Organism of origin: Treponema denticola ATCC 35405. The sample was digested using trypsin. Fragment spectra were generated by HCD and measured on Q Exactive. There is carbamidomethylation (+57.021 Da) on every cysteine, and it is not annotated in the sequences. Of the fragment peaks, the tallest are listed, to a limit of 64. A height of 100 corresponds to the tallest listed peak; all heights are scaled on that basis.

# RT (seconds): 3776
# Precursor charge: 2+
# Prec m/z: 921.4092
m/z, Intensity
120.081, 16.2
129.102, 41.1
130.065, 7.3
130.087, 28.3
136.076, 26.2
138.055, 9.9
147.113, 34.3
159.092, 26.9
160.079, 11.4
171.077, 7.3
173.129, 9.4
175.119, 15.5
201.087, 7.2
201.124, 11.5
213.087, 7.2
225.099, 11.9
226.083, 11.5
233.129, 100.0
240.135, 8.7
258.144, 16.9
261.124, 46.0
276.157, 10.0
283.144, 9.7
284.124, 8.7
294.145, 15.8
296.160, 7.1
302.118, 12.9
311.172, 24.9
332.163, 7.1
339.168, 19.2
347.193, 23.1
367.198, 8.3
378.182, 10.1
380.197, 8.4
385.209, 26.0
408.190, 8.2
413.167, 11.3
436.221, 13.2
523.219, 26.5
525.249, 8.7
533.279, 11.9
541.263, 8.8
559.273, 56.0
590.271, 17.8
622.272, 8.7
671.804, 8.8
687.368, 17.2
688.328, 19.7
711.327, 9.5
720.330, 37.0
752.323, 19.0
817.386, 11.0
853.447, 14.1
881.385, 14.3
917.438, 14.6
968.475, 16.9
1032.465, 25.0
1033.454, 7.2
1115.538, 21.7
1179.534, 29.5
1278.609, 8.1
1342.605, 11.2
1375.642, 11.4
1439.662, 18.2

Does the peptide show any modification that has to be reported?
Yep: cyclisation to pyroglutamate on the N-terminus, oxidation on M8 and oxidation on M9.

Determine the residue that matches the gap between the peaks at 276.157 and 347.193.
Gap: 71.036 | Match: alanine (A) | Residue mass: 71.037

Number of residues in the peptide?
A total of 15 residues.

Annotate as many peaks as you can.
147.113  y1+
276.157  y2+
347.193  y3+
559.273  y5+
687.368  y6+
622.272  y10++
752.323  y12++
226.083  b2+
339.168  b3+
436.221  b4+
129.102  y1-H2O+
130.087  y1-NH3+
258.144  y2-H2O+
541.263  y5-H2O+
917.438  y8-CH4SO+
1032.465  y9-CH4SO+
1179.534  y10-CH4SO+
590.271  y10-CH4SO++
1342.605  y11-CH4SO+
1439.662  y12-CH4SO+
720.330  y12-CH4SO++
311.172  a3+
284.124  internal PDA
408.190  internal PYF
413.167  internal PDAE
523.219  internal PYFD
120.081  imm. F
136.076  imm. Y

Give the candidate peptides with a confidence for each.
[Gln->pyro-Glu]-QNIPYFDM[Oxidation]M[Oxidation]KPDAEK (confident, 99%)

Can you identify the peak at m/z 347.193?
m/z 347.193: y3+, the last 3 residues (AEK), charge 1+.

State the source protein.
Iron compound ABC transporter, periplasmic iron compound-binding protein, putative (TDE_2234, Q73KI4), residues 89 to 103.

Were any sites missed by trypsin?
No, none.

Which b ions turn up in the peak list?
b2, b3 and b4.